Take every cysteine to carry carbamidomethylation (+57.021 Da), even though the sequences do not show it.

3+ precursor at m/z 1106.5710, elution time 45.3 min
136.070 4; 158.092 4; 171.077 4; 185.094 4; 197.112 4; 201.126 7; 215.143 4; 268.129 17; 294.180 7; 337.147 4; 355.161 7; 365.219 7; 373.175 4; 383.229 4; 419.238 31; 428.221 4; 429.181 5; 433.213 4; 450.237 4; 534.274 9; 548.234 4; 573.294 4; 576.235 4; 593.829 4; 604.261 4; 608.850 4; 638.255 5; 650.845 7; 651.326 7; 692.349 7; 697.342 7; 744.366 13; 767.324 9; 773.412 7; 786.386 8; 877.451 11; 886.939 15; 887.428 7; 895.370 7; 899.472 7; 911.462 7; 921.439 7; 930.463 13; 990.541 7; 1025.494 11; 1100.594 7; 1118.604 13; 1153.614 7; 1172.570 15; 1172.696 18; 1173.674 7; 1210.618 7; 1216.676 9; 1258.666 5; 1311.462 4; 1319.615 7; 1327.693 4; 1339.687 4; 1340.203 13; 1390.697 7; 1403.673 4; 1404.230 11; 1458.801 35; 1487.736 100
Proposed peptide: EINALAQHIQNLLSPSTPAFFNTLYDPFR
Assignment confidence: 0.99
Error: +0.9 ppm
Matched intensity: 60%
Neutral mass: 3316.691 Da
Order taken from the database: E1-A4, L5-H8, N11-L13, P15-T17, A19-F20, T23-L24, P27-R29
Ions assigned:
136.070 4 [n/a]; 158.092 4 [y1-NH3]; 171.077 4 [n/a]; 185.094 4 [int SP]; 197.112 4 [n/a]; 201.126 7 [int LS]; 215.143 4 [a2]; 268.129 17 [n/a]; 294.180 7 [n/a]; 337.147 4 [n/a]; 355.161 7 [n/a]; 365.219 7 [n/a]; 373.175 4 [int SPST]; 383.229 4 [n/a]; 419.238 31 [y3]; 428.221 4 [b4]; 429.181 5 [n/a]; 433.213 4 [n/a]; 450.237 4 [n/a]; 534.274 9 [y4]; 548.234 4 [n/a]; 573.294 4 [n/a]; 576.235 4 [n/a]; 593.829 4 [n/a]; 604.261 4 [n/a]; 608.850 4 [n/a]; 638.255 5 [n/a]; 650.845 7 [n/a]; 651.326 7 [y10-H2O(2+)]; 692.349 7 [n/a]; 697.342 7 [y5]; 744.366 13 [y12(2+)]; 767.324 9 [n/a]; 773.412 7 [b14(2+)]; 786.386 8 [y13-NH3(2+)]; 877.451 11 [b8]; 886.939 15 [y15(2+)]; 887.428 7 [n/a]; 895.370 7 [n/a]; 899.472 7 [n/a]; 911.462 7 [y7]; 921.439 7 [y16-H2O(2+)]; 930.463 13 [y16(2+)]; 990.541 7 [b9]; 1025.494 11 [y8]; 1100.594 7 [b10-H2O]; 1118.604 13 [b10]; 1153.614 7 [n/a]; 1172.570 15 [y9]; 1172.696 18 [n/a]; 1173.674 7 [n/a]; 1210.618 7 [n/a]; 1216.676 9 [n/a]; 1258.666 5 [n/a]; 1311.462 4 [n/a]; 1319.615 7 [n/a]; 1327.693 4 [b12-H2O]; 1339.687 4 [n/a]; 1340.203 13 [n/a]; 1390.697 7 [y11]; 1403.673 4 [n/a]; 1404.230 11 [n/a]; 1458.801 35 [b13]; 1487.736 100 [y12]

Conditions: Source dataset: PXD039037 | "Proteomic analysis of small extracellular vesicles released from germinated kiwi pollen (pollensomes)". The sample was sourced from Actinidia chinensis. Extracellular vesicles (pollensomes) were isolated from the medium of kiwi pollen germinated in vitro and profiled by proteomics. The aim was to characterise the vesicle proteome and its markers such as ALIX homolog. EVs pelleted by ultracentrifugation (100000 g) from germination medium, lysed in RIPA, S-trap trypsin digestion, RP-HPLC (C18 microflow) on TripleTOF 6600+, data-dependent acquisition (Top 30). Sample details: material: extracellular vesicles from pollen; treatment: germinated pollen; medium: germination medium (10% sucrose, boric acid, calcium nitrate). Proteins were proteolysed with trypsin. MS used: TripleTOF 6600.